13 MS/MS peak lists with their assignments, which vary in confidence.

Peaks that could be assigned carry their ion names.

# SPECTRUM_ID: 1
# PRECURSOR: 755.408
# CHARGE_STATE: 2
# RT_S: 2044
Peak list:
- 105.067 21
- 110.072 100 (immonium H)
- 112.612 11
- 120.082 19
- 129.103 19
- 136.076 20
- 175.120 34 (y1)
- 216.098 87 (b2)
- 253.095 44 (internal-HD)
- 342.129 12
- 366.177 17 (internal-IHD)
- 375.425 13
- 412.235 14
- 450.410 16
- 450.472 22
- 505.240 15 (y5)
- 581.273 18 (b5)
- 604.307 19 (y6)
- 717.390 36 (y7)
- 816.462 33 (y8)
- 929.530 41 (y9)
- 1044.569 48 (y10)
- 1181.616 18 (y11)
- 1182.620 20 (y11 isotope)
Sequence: SQIHDIVLVGGS(+27.99)TR - 60% or SQIHDIVLVGGST(+27.99)R - 25%
Too few site-determining ions to place the modification firmly.
From protein: Heat shock cognate 71 kDa protein (HSPA8, P11142)

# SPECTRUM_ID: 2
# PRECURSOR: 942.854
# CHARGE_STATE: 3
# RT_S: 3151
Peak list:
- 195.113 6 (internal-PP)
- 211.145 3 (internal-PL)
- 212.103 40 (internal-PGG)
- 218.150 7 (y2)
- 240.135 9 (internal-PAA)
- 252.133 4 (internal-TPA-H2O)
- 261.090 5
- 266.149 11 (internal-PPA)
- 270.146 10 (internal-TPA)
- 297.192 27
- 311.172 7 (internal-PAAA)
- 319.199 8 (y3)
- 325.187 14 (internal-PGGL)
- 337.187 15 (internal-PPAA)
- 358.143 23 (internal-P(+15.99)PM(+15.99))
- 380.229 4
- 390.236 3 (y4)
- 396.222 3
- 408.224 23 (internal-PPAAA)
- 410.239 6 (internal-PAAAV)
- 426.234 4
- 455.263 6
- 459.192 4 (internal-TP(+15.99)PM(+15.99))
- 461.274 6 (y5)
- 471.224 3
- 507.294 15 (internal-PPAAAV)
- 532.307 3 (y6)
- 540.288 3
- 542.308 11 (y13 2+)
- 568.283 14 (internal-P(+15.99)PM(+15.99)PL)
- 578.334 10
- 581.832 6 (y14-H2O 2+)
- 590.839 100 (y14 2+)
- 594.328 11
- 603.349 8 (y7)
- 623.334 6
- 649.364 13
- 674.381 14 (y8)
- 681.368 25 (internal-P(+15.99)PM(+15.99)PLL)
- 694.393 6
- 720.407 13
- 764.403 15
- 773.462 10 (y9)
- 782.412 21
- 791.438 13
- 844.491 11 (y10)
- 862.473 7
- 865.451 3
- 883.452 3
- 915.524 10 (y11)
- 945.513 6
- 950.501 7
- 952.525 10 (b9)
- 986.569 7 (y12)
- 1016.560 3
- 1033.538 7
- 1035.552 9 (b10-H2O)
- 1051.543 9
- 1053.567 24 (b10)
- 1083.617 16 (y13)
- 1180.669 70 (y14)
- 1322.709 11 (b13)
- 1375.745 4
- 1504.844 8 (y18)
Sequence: AVTP(+15.99)PM(+15.99)PLLTPATPGGLPPAAAVAAAAATAK - 20% or AVTPP(+15.99)M(+15.99)PLLTPATPGGLPPAAAVAAAAATAK - 20% or AVTPPM(+15.99)P(+15.99)LLTPATPGGLPPAAAVAAAAATAK - 20%
Too few site-determining ions to place the modification firmly.

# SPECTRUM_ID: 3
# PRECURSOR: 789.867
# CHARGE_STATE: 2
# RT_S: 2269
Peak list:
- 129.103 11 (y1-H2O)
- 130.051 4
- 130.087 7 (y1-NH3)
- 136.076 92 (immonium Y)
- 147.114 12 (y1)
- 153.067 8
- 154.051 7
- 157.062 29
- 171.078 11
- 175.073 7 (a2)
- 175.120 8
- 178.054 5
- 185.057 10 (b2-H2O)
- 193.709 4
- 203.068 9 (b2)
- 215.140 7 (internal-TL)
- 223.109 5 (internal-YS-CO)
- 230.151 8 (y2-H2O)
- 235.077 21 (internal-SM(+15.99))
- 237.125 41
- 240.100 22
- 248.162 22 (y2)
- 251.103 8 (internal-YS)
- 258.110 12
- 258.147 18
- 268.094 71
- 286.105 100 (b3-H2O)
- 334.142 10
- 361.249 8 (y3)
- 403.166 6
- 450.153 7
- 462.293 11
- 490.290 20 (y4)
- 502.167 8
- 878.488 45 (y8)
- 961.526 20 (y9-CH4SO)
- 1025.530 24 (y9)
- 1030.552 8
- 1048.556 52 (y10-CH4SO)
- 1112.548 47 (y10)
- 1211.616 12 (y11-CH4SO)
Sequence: DSTYSM(+15.99)SSTLT(+27.99)LTK - 40% or DSTYSM(+15.99)S(+27.99)STLTLTK - 20% or DSTYSM(+15.99)SS(+27.99)TLTLTK - 20% or DSTYSM(+15.99)SST(+27.99)LTLTK - 5%
Too few site-determining ions to place the modification firmly.

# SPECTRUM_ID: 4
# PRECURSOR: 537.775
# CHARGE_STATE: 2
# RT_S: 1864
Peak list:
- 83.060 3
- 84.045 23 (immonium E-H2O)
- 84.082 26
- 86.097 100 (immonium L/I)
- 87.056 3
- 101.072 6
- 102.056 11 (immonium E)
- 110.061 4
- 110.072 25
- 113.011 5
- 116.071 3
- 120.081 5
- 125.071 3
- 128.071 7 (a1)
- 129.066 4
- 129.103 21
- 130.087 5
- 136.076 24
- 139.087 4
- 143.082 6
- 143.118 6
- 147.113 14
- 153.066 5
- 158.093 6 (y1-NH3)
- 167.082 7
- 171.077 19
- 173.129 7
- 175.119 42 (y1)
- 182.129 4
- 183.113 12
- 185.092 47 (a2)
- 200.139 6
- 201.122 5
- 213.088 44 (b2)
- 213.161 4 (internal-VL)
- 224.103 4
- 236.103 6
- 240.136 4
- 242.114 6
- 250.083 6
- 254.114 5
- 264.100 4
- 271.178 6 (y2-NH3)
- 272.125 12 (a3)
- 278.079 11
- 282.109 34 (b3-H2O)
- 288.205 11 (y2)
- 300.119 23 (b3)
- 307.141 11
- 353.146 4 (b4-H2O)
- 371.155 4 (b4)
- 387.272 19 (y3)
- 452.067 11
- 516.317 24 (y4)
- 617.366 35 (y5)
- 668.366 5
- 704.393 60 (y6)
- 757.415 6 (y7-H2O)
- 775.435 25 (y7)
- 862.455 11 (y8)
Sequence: (+26.02)-EGSASTEVLR - 85%
Modified residues: an acetaldehyde adduct on the N-terminus
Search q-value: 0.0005
From protein: U5 small nuclear ribonucleoprotein 200 kDa helicase (SNRNP200, O75643)

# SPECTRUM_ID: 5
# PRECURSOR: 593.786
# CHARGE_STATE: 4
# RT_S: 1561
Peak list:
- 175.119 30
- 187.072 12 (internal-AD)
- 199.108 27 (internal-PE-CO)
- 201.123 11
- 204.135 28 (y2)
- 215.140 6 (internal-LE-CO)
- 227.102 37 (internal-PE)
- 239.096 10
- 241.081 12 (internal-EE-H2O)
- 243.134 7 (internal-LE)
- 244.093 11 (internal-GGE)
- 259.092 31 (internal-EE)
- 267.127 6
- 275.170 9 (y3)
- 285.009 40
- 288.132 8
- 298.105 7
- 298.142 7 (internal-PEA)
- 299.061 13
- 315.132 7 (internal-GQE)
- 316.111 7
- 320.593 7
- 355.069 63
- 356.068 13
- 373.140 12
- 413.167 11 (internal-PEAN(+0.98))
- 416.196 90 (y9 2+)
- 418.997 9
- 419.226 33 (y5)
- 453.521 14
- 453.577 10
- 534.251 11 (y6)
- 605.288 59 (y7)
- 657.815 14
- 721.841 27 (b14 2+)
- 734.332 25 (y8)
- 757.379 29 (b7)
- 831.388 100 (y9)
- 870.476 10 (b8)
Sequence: KKGQEADLEAGGEEVPEAN(+0.98)GSAGK - 90%
Modified residues: deamidation on N19
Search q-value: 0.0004
From protein: Cell growth-regulating nucleolar protein (LYAR, Q9NX58)

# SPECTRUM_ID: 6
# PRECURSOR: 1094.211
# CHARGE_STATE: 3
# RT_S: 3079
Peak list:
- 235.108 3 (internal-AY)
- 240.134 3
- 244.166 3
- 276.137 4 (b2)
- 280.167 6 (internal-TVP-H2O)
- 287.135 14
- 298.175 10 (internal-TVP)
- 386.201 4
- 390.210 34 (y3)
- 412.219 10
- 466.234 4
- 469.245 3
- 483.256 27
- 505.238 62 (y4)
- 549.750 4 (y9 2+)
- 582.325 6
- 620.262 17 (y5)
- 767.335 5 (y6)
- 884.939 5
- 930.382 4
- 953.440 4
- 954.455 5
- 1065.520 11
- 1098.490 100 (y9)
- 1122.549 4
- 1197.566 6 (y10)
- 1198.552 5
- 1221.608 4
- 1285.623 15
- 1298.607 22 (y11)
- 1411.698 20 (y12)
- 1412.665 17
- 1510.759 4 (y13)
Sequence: M(+15.99)KETAEAYLGQPVKHAVITVPAYFN(+0.98)DSQR - 90%
Modified residues: oxidation on M1 and deamidation on N25
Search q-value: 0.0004
From protein: Heat shock 70 kDa protein 6 (HSPA6, P17066)

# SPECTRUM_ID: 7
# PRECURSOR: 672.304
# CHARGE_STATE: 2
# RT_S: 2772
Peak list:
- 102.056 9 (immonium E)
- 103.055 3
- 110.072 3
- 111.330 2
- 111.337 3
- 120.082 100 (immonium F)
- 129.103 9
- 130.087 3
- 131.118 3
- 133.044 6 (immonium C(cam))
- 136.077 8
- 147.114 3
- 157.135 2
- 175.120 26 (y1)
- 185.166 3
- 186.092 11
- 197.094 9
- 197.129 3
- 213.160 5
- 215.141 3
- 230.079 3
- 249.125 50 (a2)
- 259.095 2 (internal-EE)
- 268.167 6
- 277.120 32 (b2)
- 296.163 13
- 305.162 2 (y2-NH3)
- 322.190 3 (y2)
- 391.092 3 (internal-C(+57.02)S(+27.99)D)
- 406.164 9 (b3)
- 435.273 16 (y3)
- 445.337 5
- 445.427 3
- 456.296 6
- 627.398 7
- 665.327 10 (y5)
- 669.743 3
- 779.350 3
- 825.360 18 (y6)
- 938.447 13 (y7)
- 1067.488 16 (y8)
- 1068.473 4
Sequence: FEELC(+57.02)S(+27.99)DLFR - 90%
Modified residues: carbamidomethylation on C5 and formylation on S6
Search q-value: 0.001

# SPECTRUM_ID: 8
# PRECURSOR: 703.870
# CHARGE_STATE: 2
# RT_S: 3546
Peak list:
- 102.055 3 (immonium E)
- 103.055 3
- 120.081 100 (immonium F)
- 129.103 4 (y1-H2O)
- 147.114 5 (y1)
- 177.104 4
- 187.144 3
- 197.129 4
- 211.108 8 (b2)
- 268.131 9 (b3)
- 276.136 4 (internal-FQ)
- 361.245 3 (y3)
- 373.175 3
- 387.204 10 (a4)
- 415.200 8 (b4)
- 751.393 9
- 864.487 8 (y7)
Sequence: LN(-17.03)GFQLENFTLK - 75%

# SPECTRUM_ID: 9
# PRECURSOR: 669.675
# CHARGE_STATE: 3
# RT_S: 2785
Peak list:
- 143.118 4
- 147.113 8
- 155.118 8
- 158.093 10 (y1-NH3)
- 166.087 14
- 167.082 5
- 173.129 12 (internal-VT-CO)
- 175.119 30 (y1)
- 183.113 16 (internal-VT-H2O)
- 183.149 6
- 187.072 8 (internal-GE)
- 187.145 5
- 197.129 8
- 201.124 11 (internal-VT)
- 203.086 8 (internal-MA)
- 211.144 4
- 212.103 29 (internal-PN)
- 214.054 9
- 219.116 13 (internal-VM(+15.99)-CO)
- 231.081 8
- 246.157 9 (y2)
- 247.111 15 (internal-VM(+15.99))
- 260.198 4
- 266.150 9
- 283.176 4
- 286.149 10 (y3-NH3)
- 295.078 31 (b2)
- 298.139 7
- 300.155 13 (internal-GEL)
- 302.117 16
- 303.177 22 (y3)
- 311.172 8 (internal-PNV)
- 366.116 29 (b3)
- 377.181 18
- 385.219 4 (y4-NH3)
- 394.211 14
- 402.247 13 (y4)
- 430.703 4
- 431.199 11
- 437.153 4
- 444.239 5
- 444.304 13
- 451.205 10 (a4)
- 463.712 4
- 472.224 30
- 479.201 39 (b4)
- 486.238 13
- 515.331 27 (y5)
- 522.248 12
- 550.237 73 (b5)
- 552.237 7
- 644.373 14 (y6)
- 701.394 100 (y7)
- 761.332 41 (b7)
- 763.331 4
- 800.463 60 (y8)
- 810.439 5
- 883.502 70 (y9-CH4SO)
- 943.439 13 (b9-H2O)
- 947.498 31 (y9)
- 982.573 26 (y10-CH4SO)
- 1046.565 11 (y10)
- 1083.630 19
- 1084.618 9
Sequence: M(+31.99)MAIAPNVTVM(+15.99)VGELVGAR - 65% or MM(+31.99)AIAPNVTVM(+15.99)VGELVGAR - 25%
Too few site-determining ions to place the modification firmly.
From protein: Nucleolar protein 58 (NOP58, Q9Y2X3)

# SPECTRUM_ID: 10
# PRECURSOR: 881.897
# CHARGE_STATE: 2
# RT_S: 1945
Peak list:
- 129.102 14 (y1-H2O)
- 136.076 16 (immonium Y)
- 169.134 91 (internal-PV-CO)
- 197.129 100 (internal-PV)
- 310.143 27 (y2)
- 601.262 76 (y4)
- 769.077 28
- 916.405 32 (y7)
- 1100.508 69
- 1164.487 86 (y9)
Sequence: SSEPVVTM(+15.99)SVEYQM(+31.99)K - 40%

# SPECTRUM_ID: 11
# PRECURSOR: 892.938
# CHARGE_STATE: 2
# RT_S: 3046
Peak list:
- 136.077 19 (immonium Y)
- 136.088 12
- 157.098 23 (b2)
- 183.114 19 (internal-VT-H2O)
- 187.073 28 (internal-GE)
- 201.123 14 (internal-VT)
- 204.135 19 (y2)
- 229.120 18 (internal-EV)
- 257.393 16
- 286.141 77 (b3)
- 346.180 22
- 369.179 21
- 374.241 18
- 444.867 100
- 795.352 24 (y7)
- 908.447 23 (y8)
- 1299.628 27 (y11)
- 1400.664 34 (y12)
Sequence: VGEVTYVELLM(+31.99)DAEGK - 35%

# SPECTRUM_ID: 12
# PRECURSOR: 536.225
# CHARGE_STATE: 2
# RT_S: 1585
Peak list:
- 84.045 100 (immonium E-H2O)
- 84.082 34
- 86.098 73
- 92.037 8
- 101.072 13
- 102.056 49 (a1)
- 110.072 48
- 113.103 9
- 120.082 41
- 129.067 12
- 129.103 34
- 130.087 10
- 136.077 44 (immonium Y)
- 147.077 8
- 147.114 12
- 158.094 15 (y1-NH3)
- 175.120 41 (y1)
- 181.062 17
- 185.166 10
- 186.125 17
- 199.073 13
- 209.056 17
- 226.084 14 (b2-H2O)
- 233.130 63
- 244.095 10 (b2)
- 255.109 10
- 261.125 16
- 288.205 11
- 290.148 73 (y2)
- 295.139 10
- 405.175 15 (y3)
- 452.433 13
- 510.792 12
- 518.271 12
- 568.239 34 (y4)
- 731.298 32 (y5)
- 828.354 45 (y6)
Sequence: ENPYYDS(+27.99)R - 90%
Modified residues: formylation on S7
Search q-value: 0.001
From protein: Clathrin heavy chain 1 (CLTC, Q00610)

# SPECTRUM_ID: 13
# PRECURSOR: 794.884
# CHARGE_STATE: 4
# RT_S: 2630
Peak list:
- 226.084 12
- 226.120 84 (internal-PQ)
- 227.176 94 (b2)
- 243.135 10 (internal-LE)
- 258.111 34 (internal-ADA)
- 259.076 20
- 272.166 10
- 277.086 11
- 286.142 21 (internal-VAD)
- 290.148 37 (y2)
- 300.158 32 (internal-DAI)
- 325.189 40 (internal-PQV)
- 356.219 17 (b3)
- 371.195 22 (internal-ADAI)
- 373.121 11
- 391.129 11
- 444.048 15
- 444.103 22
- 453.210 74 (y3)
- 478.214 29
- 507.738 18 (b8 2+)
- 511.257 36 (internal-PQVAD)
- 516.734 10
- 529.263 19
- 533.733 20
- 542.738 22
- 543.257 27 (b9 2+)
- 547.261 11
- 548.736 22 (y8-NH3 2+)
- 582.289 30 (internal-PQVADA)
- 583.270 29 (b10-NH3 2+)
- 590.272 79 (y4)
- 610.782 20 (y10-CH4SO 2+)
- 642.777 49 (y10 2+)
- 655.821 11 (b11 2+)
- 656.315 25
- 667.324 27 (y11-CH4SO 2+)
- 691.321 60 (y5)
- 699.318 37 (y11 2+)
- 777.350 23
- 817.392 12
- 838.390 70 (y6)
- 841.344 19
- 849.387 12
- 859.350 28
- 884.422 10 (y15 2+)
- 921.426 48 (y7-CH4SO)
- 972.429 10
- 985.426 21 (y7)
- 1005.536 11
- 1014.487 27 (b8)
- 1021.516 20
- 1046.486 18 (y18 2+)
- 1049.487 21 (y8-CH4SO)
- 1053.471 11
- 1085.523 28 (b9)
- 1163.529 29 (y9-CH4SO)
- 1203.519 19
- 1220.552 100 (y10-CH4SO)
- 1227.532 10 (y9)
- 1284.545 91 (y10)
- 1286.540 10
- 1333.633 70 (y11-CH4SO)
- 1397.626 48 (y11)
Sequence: LLEMNLM(+31.99)HAPQVADAILGNQM(+15.99)FTHYDR - 50% or LLEM(+31.99)NLMHAPQVADAILGNQM(+15.99)FTHYDR - 35%
Too few site-determining ions to place the modification firmly.
From protein: Clathrin heavy chain 1 (CLTC, Q00610)

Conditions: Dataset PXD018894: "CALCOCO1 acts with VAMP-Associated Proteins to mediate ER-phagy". Biological source: Homo sapiens. Sample details: strain: Flp-In T-REx HEK293; material: cell lysate; genotype: stable expression of EGFP-CALCOCO1; treatment: bait: EGFP-CALCOCO1; extract: GFP immunoprecipitate. The sample was digested using trypsin. Acquired on Q Exactive with HCD.